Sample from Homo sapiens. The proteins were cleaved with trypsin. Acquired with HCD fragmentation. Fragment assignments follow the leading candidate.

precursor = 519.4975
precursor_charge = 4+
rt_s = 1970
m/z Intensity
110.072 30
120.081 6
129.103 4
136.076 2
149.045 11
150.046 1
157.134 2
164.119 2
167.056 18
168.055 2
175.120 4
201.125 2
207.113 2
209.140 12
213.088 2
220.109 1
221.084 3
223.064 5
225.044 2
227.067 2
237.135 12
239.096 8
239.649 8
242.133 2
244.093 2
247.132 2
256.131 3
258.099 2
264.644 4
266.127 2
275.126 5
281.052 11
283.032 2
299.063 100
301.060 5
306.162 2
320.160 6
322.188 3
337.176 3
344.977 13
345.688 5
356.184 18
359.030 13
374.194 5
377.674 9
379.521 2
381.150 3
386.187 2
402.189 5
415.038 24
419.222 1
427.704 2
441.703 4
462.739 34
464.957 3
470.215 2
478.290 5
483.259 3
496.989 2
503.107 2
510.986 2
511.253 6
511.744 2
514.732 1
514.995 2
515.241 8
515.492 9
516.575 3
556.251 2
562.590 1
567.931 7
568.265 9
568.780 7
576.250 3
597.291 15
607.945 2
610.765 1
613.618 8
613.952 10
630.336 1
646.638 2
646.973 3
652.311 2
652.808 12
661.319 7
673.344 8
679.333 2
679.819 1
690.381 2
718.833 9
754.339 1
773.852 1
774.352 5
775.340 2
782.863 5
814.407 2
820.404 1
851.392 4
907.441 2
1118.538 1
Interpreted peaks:
  175.12 y1
  322.19 y2
  478.29 y3
  239.65 y3(2+)
  345.69 y5(2+)
  419.22 y6(2+)
  462.74 y7(2+)
  568.78 y9(2+)
  379.52 y9(3+)
  597.29 y10(2+)
  661.32 y11(2+)
  718.83 y12(2+)
  782.86 y13(2+)
  851.39 y14(2+)
  567.93 y14(3+)
  613.62 y15(3+)
  646.64 y16(3+)
  237.14 b2
  374.19 b3
  511.25 b4
  256.13 b4(2+)
  320.16 b5(2+)
  754.34 b6
  377.67 b6(2+)
  441.70 b7(2+)
  470.22 b8(2+)
  576.25 b10(2+)
  673.34 y5-NH3
  337.18 y5-NH3(2+)
  907.44 y7-NH3
  511.74 y8-NH3(2+)
  1118.54 y9-H2O
  652.31 y11-H2O(2+)
  652.81 y11-NH3(2+)
  773.85 y13-H2O(2+)
  774.35 y13-NH3(2+)
  356.18 b3-H2O
  610.77 b11-H2O(2+)
  209.14 a2
  483.26 a4
  515.00 precursor-H2O(4+)
  515.24 precursor-NH3(4+)
  213.09 internal-PD
  244.09 internal-QD
  247.13 internal-HH-CO
  266.13 internal-HQ
  275.13 internal-HH
  381.15 internal-HQD
  110.07 H immonium
  120.08 F immonium
  515.49 precursor-NH3(4+) 13C
  568.27 y14(3+) 13C
  613.95 y15(3+) 13C
  646.97 y16(3+) 13C
Likeliest peptide: HVHHQDQGPDSFPDRFR, 99%
Modifications: none
Monoisotopic mass: 2073.9518 Da
Mass error: +4.4 ppm
Backbone bonds with an ion: 14 of 16
From protein: Cyclic nucleotide-gated channel alpha-3 (CNGA3, Q16281)
Taxon: Homo sapiens
Precursor neutral mass: 2073.961 Da